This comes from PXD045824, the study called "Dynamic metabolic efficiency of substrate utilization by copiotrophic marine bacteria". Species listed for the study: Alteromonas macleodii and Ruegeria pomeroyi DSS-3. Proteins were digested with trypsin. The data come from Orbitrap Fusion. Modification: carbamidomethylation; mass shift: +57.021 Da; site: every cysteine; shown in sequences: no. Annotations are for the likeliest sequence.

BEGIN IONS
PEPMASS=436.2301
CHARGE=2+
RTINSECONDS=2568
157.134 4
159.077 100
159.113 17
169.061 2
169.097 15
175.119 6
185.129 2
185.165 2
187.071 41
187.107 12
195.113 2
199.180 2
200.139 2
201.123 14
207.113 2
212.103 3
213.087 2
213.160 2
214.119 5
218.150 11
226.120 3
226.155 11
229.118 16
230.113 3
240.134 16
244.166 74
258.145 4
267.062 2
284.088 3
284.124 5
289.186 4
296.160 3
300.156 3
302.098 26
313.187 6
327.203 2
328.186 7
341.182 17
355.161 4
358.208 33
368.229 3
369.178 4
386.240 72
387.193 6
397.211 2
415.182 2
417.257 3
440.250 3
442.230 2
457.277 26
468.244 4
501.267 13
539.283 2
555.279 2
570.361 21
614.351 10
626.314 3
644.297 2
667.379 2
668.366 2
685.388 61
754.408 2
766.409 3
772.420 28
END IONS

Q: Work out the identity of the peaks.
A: a2 = 159.077, b2-H2O = 169.061, internal LV-CO = 185.165, b2 = 187.071, internal DL-CO = 201.123, internal NP = 212.103, internal LV = 213.160, internal VN = 214.119, y2-H2O = 226.155, internal DL = 229.118, y2 = 244.166, b3-H2O = 284.088, internal ADL = 300.156, b3 = 302.098, internal LVN = 327.203, internal DLV = 328.186, y3-NH3 = 341.182, y3 = 358.208, b4 = 415.182, y4-NH3 = 440.250, internal DLVN = 442.230, y4 = 457.277, y5 = 570.361, y6-H2O = 667.379, y6-NH3 = 668.366, y6 = 685.388

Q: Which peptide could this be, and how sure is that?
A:
1. DADLVNPK	very high